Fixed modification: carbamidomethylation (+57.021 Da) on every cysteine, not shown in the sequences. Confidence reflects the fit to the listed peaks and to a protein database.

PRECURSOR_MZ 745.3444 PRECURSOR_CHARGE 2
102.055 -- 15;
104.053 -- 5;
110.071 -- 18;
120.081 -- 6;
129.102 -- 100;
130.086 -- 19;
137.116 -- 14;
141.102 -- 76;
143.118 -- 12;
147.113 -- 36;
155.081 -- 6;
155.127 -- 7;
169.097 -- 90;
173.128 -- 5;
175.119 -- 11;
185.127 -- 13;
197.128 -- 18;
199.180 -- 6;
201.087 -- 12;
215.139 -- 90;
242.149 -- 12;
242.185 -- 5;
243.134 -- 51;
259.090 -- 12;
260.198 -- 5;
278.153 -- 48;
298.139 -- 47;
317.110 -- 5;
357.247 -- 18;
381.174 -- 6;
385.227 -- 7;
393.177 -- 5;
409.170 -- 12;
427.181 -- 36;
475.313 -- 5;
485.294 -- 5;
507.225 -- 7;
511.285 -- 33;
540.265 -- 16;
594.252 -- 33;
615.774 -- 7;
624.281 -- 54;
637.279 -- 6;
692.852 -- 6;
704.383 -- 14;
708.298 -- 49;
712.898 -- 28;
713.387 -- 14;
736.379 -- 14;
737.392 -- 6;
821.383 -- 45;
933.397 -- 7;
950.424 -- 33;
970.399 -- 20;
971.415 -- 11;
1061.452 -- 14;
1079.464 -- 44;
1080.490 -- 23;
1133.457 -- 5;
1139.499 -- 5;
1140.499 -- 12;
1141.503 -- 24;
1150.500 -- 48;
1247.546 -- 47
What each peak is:
- 147.113: y_1 +K
- 278.153: y_2 +M
- 393.177: y_3 +D
- 507.225: y_4 +N
- 594.252: y_5 +S
- 708.298: y_6 +N
- 821.383: y_7 +L
- 950.424: y_8 +E
- 1079.464: y_9 +E
- 1150.500: y_10 +A
- 1247.546: y_11 +P
- 624.281: y_11^2
- 243.134: b_2 +IE
- 540.265: b_5 +PAE
- 129.102: y_1-H2O
- 130.086: y_1-NH3
- 933.397: y_8-NH3
- 1061.452: y_9-H2O
- 615.774: y_11-NH3^2
- 1080.490: b_10-NH3
- 215.139: a_2
- 141.102: int PA-CO
- 169.097: int PA
- 201.087: int AE
- 259.090: int EE
- 298.139: int EPA
- 317.110: int SND
- 427.181: int EPAE
- 102.055: imm E
- 104.053: imm M
Ranking:
1. IEPAEELNSNDMK (almost certain)
Formula: C61H100N16O25S; Theoretical neutral mass: 1488.6766 Da; Error: -1.6 ppm; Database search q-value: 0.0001; Order not fixed by the main ion series: I1-E2

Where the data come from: Origin (species): Homo sapiens. Sample conditions: strain: HEK293T; material: nuclear extract pull-down; extract: mononucleosome pull-down, in-gel digest; bait: H2AK119ub1 mononucleosome and unmodified H2A mononucleosome mixed. The sample was digested using trypsin. Fragmentation: HCD; instrument: Q Exactive.